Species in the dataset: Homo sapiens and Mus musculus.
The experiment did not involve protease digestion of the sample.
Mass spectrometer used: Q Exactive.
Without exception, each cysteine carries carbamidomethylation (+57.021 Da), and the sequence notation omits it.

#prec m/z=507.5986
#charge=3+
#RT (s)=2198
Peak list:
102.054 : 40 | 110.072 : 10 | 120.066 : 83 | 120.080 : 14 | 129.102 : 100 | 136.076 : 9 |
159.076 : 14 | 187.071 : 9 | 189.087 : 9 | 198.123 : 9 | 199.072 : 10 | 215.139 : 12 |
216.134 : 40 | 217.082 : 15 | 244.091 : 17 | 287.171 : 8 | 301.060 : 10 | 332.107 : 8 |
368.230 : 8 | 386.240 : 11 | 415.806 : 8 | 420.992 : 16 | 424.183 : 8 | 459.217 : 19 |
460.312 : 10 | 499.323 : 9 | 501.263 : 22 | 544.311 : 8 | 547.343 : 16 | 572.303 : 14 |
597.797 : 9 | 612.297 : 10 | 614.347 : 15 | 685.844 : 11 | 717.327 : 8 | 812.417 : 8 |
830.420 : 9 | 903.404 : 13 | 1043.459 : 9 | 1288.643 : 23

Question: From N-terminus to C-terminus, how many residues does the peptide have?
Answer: A total of 14 residues.

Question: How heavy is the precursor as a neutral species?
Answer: Neutral mass: 1519.774 Da; formula: (m/z − 1.00728) × 3.

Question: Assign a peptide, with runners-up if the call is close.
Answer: {"SKDQLSEDASKVIT": 0.99}

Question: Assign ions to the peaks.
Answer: {"y1-H2O": 102.054, "y1": 120.066, "int AS": 159.076, "int DA": 187.071, "int SE-CO": 189.087, "b2-H2O": 198.123, "int SE-H2O": 199.072, "y2-H2O": 215.139, "b2": 216.134, "int SE": 217.082, "int DQ": 244.091, "int ASK": 287.171, "int SED": 332.107, "int ASKV": 386.240, "b4": 459.217, "y4": 460.312, "a5": 544.311, "y5": 547.343, "b5": 572.303, "b8": 903.404, "b10-H2O": 1043.459, "b12": 1288.643}